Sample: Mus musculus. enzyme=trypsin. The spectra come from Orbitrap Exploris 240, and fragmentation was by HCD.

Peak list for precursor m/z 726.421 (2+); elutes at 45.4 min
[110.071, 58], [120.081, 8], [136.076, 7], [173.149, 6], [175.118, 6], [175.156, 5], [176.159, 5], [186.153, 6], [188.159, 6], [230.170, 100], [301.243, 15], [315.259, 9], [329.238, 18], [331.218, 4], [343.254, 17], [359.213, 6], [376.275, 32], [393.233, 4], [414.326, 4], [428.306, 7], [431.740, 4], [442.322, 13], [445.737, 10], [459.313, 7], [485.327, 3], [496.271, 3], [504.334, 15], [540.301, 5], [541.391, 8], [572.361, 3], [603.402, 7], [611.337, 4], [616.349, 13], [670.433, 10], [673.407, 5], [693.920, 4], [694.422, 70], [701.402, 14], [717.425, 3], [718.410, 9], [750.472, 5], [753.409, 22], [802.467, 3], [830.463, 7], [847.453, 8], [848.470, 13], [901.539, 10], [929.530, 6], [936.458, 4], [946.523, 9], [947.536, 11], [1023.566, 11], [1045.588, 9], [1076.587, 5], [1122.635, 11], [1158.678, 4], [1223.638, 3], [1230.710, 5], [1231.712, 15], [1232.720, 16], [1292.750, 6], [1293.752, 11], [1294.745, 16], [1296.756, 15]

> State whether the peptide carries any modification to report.
Yes - a TMT 6/10/11-plex tag on the N-terminus, carbamidomethylation on C5, oxidation on M7 and a TMT 6/10/11-plex tag on K8.

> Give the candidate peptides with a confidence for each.
- [TMT6plex]-LVVEC[Carbamidomethyl]VM[Oxidation]K[TMT6plex] | 99%

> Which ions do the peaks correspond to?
{"230.170": "tag ion", "694.422": "parent-CH4SO^2", "376.275": "y1", "343.254": "b1", "442.322": "b2", "901.539": "a6", "670.433": "b4", "1045.588": "y7-CH4SO", "946.523": "y6-CH4SO", "315.259": "a1", "718.410": "y4-CH4SO", "847.453": "y5-CH4SO", "541.391": "b3", "459.313": "y2-CH4SO", "830.463": "b5", "929.530": "b6", "414.326": "a2", "802.467": "a5"}